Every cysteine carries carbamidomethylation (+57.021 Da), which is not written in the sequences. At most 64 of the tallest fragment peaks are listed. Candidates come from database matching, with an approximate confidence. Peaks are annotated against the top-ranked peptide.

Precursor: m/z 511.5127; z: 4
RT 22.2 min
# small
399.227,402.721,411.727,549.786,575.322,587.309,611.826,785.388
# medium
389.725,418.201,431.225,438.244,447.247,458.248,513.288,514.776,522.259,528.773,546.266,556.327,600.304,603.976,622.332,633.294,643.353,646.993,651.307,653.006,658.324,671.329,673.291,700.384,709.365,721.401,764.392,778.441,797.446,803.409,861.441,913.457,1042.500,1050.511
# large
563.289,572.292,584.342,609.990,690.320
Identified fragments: 418.201 -> y4, 546.266 -> y5, 633.294 -> y6, 690.320 -> y7, 803.409 -> y8, 622.332 -> b5, 721.401 -> b6, 411.727 -> b7²⁺, 447.247 -> b8²⁺, 528.773 -> b9²⁺, 572.292 -> b10²⁺, 673.291 -> y7-NH3, 785.388 -> y8-H2O, 402.721 -> b7-H2O²⁺, 438.244 -> b8-H2O²⁺, 563.289 -> b10-H2O²⁺, 611.826 -> b11-H2O²⁺
Likeliest peptide: KNEIHVTAYSPLGSQEGGR [very high, 99%]
Modified residues: none | Molecular formula: C87H139N27O30 | Calculated mass: 2042.0181 Da | Precursor error: +1.7 ppm | Bond coverage: 11 of 18 | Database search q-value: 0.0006

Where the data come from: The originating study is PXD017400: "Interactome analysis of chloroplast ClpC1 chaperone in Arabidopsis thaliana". This one is from Arabidopsis thaliana. Recorded for this sample: material: rosette leaf, StrepTactin affinity eluate. Cleavage enzyme: trypsin. These spectra were measured on Q Exactive.